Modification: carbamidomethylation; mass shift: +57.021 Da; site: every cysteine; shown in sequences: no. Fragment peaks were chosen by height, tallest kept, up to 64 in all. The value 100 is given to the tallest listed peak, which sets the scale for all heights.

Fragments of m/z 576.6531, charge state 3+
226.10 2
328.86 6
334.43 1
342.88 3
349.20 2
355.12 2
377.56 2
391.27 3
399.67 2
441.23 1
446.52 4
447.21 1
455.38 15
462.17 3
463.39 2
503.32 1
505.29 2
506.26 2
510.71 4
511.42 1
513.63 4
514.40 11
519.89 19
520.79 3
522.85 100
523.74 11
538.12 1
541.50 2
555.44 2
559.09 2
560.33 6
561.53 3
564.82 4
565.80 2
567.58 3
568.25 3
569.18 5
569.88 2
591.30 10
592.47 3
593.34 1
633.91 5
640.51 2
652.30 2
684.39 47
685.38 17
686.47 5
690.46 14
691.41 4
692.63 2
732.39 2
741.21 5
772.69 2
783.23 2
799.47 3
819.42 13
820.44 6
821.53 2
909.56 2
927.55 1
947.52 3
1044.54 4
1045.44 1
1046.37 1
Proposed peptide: ALRETLPQEVELTTK
Estimated confidence: 0.99
Mods: none
Calculated monoisotopic mass: 1726.9465 Da
Precursor mass error: -5.2 ppm
Share of listed intensity explained: 67%
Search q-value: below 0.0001
Precursor neutral mass: 1726.937 Da
Residues the ladder does not order: A1-L6, T13-K15
Peak identities:
| m/z | ion |
|---|---|
| 349.20 | y3 |
| 391.27 | b7++ |
| 455.38 | b8++ |
| 462.17 | y4 |
| 519.89 | b9++ |
| 522.85 | y9++ |
| 560.33 | b10-H2O++ |
| 591.30 | y5 |
| 592.47 | y5 13C |
| 633.91 | b11++ |
| 684.39 | b6 |
| 685.38 | b6 13C |
| 690.46 | y6 or b12++ |
| 819.42 | y7 |
| 820.44 | y7 13C |
| 947.52 | y8 |
| 1044.54 | y9 |
| 1045.44 | y9 13C |

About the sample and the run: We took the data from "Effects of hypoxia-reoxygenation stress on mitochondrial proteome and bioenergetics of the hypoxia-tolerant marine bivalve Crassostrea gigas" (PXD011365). Organism(s): Magallana gigas. Experimental condition: material: gill mitochondria; extract: phosphoprotein-enriched mitochondrial proteins. Digestion protease: trypsin. Fragments were measured at unit resolution, so match them within 0.5 m/z.